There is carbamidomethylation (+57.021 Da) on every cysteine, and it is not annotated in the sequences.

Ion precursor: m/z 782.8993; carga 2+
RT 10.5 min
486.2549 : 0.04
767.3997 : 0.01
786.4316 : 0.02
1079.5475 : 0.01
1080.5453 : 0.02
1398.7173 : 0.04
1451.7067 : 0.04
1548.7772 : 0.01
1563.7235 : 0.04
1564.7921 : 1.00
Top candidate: IKEDPSQSALYTGR (60%)
Peak assignments: 1564.7921 (prec), 1451.7067 (y(13)), 486.2549 (b(4)), 1079.5475 (y(10)), 767.3997 (y(7))

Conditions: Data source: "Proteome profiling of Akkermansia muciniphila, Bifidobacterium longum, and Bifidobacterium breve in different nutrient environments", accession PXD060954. Species of origin: Akkermansia muciniphila ATCC BAA-835. Proteins were digested with trypsin. Instrument = timsTOF Pro.